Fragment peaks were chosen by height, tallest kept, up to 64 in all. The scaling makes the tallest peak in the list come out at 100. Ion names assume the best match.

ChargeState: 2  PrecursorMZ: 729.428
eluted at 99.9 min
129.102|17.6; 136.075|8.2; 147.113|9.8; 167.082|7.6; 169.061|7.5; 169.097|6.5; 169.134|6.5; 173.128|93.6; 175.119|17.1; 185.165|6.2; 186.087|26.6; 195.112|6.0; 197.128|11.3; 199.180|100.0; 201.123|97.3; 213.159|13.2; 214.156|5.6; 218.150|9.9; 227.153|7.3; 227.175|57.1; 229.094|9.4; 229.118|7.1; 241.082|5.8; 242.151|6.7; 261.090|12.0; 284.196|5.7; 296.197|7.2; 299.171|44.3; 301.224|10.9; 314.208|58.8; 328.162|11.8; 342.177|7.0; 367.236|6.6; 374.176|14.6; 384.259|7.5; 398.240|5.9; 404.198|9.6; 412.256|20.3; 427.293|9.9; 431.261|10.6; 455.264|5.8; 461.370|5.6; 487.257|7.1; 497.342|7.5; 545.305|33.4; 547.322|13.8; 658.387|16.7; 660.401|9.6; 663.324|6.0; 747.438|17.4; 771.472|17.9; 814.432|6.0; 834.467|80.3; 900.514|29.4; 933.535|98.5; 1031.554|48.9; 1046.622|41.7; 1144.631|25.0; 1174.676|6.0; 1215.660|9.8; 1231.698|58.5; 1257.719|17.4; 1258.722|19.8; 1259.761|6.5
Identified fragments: 147.113 y1 | 218.150 y2 | 431.261 y4 | 545.305 y5 | 658.387 y6 | 771.472 y7 | 900.514 y8 | 1031.554 y9 | 1144.631 y10 | 1257.719 y11 | 201.123 b2 | 314.208 b3 | 427.293 b4 | 129.102 y1-H2O | 296.197 b3-H2O | 173.128 a2 | 328.162 int. NNV | 342.177 int. INN | 374.176 int. IME | 455.264 int. LINN | 487.257 int. LIME | 1258.722 y11 13C
Ranked matches:
  TVLIMELINNVAK | near certain, 99%
Monoisotopic mass: 1456.8323 Da; Bond coverage: 10 of 12; Precursor neutral mass: 1456.841 Da
Another precursor seems to contribute: LIGQIVSSITASLR (2+), giving 175.119 y1 | 227.175 b2 | 284.196 b3 | 412.256 b4 | 547.322 y5 | 660.401 y6 | 747.438 y7 | 834.467 y8 | 933.535 y9 | 1046.622 y10 | 1174.676 y11 | 1231.698 y12

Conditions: Origin (species): Mus musculus. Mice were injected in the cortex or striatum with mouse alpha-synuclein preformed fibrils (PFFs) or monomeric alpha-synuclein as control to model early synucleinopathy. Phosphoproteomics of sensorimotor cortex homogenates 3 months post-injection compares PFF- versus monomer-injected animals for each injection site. Proteins were cut into peptides with trypsin. Acquisition details: instrument Orbitrap Fusion Lumos, fragmentation HCD.